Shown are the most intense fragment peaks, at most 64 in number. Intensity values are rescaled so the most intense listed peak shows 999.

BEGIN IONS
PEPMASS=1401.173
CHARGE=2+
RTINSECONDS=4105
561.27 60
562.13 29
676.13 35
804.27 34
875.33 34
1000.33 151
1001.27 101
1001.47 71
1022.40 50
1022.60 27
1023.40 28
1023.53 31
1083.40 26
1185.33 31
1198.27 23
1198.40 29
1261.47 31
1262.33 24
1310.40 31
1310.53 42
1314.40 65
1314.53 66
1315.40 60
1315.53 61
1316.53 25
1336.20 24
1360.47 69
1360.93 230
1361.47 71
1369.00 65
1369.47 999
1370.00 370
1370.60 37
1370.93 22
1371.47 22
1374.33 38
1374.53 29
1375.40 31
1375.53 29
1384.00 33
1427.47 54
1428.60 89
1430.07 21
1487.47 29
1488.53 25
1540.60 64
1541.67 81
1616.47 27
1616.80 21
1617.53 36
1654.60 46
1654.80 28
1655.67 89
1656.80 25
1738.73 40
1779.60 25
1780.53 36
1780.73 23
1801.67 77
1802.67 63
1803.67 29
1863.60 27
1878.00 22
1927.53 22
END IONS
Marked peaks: y4+ (561.27), y5+ (676.13), y8+ (1000.33), y10+ (1261.47), y11+ (1374.33), y12+ (1487.47), y13+ (1616.47), y14+ (1779.60), b4+ (804.27), b5+ (875.33), b6+ (1022.40), b7+ (1185.33), b8+ (1314.53), b9+ (1427.47), b10+ (1540.60), b11+ (1654.60), b12+ (1801.67), y8+ 13C (1001.27), y10+ 13C (1262.33), b8+ 13C (1315.40), y12+ 13C (1488.53), b12+ 13C (1802.67)
Putative peptide: (tmtpro)-EQQNAFYEILNM(ox)PNLN(deam)EEQR
P(correct): 75%
Close rivals: (tmtpro)-EQQNAFYEILNM(ox)PN(deam)LNEEQR (5%); (tmtpro)-EQQNAFYEILNM(ox)PNLNEEQ(deam)R (5%)
The peaks do not settle the modification site.
Protein: Immunoglobulin G-binding protein A (spa, P38507)
Protein positions: 161-180
Organism: Staphylococcus aureus

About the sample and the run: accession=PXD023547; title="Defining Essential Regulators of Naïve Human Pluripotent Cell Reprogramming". Origin (species): Homo sapiens. Experimental condition: material: pluripotent stem cell chromatin; extract: anti-PCGF3+5 chromatin immunoprecipitation (RIME). Digestion enzyme: trypsin. The fragmentation method was CID, and the measurements were made on Orbitrap Fusion Lumos. Fragment masses are of low resolution, good to about 0.5 m/z.